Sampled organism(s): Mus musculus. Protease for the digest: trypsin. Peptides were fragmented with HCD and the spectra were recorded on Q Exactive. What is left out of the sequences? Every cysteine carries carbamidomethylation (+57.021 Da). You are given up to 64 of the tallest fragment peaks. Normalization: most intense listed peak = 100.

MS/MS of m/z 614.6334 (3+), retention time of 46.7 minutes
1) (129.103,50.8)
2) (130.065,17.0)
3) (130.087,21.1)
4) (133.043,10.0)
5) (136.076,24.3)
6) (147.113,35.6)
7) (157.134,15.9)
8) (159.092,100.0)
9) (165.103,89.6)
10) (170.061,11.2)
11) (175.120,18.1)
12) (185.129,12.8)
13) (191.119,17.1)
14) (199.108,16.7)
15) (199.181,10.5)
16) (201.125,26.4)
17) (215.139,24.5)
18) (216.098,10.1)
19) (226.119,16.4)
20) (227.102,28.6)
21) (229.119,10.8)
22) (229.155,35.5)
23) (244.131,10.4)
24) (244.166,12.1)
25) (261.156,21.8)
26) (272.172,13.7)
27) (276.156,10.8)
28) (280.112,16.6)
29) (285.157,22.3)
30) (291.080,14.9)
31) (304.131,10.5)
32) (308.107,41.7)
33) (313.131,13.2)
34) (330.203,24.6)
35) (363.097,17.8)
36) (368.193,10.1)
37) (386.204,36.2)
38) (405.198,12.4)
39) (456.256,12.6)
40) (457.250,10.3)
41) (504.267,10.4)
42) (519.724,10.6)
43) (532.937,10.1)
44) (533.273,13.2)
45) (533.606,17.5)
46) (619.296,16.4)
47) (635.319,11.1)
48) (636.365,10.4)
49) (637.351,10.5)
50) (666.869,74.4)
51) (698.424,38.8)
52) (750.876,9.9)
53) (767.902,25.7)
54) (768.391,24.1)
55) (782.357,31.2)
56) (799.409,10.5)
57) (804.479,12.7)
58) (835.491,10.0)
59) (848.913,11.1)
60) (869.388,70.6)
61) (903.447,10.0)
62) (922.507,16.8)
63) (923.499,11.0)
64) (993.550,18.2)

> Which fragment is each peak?
* 147.113 = y1 +K
* 261.156 = y2 +N
* 698.424 = y6
* 922.507 = y8 +SH
* 993.550 = y9 +A
* 666.869 = y12²⁺ +PEL
* 767.902 = y14²⁺ +SD
* 308.107 = b2 +FC
* 129.103 = y1-H2O
* 130.087 = y1-NH3
* 244.131 = y2-NH3
* 280.112 = a2
* 363.097 = int CSD
* 635.319 = int PELASH
* 133.043 = imm(C(cam))

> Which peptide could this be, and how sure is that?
{"FCSDPELASHPQVLNK": "99%"}

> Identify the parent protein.
Neurochondrin (Ncdn, Q9Z0E0), residues 114 to 129.